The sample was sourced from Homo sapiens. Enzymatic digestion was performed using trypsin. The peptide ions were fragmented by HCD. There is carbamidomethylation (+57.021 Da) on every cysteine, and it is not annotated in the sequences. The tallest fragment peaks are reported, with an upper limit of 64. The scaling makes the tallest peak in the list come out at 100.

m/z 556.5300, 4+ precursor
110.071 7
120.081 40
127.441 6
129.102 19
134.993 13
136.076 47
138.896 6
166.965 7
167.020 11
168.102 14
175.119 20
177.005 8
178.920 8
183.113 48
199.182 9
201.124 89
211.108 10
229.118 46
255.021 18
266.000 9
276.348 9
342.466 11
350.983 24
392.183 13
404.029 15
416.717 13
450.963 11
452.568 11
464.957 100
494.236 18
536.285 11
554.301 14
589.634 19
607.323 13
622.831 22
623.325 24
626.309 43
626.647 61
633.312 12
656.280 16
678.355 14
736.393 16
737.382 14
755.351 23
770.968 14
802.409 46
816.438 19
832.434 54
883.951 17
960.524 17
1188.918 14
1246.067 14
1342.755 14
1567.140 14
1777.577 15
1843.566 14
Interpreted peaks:
imm(H)	110.071
imm(F)	120.081
imm(Y)	136.076
y1	175.119
a2	201.124
b2-H2O	211.108
b2	229.118
internal VEY	392.183
y7(2+)	416.717
y4	494.236
y9(2+)	554.301
y14(3+)	589.634
y5	607.323
y10(2+)	622.831
b15(3+)	626.309
b15(3+) 13C	626.647
y11-H2O(2+)	678.355
y13(2+)	802.409
y7	832.434
y14(2+)	883.951
y8	960.524
Peptide candidates:
1. EVVEYMVQ(deam)HFKPQIFGDR (prob. 55%)
2. EVVEYMVQHFKPQIFGDR via the M+1 peak (prob. 45%)
From protein: Protein argonaute-1 (AGO1, Q9UL18); Protein's organism: Homo sapiens; Observed mass: 2222.091 Da